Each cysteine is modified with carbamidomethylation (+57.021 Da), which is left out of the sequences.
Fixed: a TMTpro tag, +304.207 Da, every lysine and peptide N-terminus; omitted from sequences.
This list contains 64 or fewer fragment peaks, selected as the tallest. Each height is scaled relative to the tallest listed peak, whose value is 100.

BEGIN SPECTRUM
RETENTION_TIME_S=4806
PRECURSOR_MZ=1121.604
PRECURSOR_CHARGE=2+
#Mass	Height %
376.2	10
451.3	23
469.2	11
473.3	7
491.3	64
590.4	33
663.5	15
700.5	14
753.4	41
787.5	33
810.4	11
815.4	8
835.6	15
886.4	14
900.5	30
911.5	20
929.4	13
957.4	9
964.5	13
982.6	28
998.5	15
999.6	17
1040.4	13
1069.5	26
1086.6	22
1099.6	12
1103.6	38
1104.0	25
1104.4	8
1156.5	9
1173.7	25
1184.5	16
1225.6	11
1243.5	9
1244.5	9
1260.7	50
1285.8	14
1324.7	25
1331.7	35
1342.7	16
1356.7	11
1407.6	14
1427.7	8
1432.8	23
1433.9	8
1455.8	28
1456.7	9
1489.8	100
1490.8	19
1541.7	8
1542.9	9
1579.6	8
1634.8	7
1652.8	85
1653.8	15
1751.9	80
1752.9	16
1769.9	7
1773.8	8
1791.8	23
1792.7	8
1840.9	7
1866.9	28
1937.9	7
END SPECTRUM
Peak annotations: 376.2: b1; 491.3: b2; 590.4: b3; 700.5: y8; 753.4: b4; 787.5: y9; 810.4: b5; 900.5: y10; 911.5: b6; 964.5: b7-H2O; 982.6: b7 or y11-NH3; 999.6: y11; 1069.5: b8; 1086.6: y12; 1156.5: b9; 1173.7: y13; 1225.6: b10-H2O; 1243.5: b10; 1260.7: y14; 1324.7: b11-H2O; 1331.7: y15; 1342.7: b11; 1427.7: a12; 1432.8: y16; 1433.9: y16 13C; 1455.8: b12; 1456.7: b12 13C; 1489.8: y17; 1490.8: y17 13C; 1542.9: b13; 1634.8: y18-H2O; 1652.8: y18; 1653.8: y18 13C; 1751.9: y19; 1752.9: y19 13C; 1769.9: b16; 1840.9: b17; 1866.9: y20
Top candidate: ADVYGTASSSVLSGGLAAVGR, probability 0.99
Matched intensity: 74%
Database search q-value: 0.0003
Neutral mass: 2241.193 Da

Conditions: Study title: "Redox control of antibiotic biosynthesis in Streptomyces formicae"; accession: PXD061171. Sample organism: Streptomyces formicae. Sample details: material: whole-cell biomass; medium: SFM agar; time: 5 days growth. For digestion, trypsin was used. Instrument used: Orbitrap Eclipse. Fragmentation used: CID. The fragment scans are low resolution (about ±0.5 m/z).